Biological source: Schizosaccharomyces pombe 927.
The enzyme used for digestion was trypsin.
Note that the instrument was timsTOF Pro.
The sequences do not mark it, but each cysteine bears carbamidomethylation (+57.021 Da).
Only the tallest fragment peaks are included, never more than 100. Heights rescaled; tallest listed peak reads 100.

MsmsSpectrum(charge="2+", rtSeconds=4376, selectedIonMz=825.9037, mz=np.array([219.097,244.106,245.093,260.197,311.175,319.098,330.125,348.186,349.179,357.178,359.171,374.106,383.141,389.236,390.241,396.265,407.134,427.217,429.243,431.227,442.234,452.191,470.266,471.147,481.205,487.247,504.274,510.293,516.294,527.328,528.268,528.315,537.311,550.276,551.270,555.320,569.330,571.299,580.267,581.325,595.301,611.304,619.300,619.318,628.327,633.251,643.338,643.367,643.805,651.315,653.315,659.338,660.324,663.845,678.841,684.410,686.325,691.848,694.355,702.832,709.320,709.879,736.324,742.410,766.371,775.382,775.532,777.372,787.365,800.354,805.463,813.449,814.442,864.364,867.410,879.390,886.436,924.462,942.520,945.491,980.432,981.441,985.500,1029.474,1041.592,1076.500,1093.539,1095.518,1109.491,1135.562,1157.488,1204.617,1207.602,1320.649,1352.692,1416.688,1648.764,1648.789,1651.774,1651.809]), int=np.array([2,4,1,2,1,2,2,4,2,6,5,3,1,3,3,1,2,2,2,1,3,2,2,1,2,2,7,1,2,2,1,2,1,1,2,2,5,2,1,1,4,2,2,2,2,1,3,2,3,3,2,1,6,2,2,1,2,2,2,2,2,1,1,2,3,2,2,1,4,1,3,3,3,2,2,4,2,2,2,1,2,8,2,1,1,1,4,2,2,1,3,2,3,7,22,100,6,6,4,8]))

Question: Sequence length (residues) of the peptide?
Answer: A total of 14 residues.

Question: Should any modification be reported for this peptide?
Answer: Yep: oxidation on M9.

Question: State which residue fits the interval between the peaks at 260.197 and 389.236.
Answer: With a residue mass of 129.043, glutamate (E) matches the gap of 129.039.

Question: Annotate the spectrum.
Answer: 260.197 [y2], 389.236 [y3], 487.247 [y4-NH3], 504.274 [y4], 643.338 [b6], 651.315 [y11-H2O++], 653.315 [internal-PPLTED], 660.324 [y11++], 1109.491 [y9], 1352.692 [y12-CH4SO], 1416.688 [y12]

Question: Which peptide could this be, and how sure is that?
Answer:
#1 YAPPLTEDM[Oxidation]LDELK, probable, 90%
Apparently also in the isolation window: ALYTYVQAVDVANPK, 2+, precursor 826.44. Ions: 429.243 [y4], 528.315 [y5], 742.410 [y7], 813.449 [y8]